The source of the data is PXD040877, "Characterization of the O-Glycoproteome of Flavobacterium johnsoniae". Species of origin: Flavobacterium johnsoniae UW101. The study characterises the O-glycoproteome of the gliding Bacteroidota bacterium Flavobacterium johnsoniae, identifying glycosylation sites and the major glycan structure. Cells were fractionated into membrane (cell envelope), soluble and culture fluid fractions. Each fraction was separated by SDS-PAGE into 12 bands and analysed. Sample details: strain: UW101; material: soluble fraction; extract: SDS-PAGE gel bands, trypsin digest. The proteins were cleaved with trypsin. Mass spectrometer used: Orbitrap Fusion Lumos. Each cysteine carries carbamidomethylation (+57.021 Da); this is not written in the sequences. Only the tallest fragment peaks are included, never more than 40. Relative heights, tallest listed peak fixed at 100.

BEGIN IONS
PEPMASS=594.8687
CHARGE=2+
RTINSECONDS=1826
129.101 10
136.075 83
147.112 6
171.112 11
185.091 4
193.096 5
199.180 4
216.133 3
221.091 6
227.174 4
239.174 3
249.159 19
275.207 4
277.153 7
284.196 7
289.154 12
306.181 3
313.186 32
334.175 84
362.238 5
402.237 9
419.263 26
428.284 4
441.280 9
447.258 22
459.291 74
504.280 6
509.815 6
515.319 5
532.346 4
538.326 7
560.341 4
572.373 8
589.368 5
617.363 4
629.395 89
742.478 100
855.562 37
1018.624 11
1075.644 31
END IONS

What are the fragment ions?
- 742.478: y7
- 629.395: y6
- 334.175: b3
- 136.075: Y immonium
- 459.291: y4
- 855.562: y8
- 313.186: int(PSK)
- 1075.644: y10
- 419.263: a4
- 447.258: b4
- 249.159: int(YI-CO)
- 171.112: b2
- 1018.624: y9
- 129.101: y1-H2O
- 441.280: y4-H2O
- 572.373: y5
- 277.153: int(YI)
- 538.326: y10^2
- 284.196: int(ILG)
- 221.091: int(GY)
- 509.815: y9^2
- 147.112: y1
- 589.368: a6
- 362.238: y3
- 193.096: int(GY-CO)
- 275.207: y2
- 185.091: int(PS)
- 199.180: int(IL-CO)
- 428.284: y8^2
- 617.363: b6
- 227.174: int(IL)
- 560.341: b5
- 532.346: a5
- 216.133: int(SK)
- 306.181: a3

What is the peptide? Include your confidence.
{"IGYILGLPSKK": "99%"}

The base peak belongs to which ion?
For m/z 742.478, the assignment is y7: the last 7 residues (LGLPSKK), charge 1+.

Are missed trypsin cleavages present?
1 left uncut: after K10.

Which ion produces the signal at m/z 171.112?
The peak at m/z 171.112 is b2: the first 2 residues (IG), charge 1+.

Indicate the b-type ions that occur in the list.
b2, b3, b4, b5 and b6.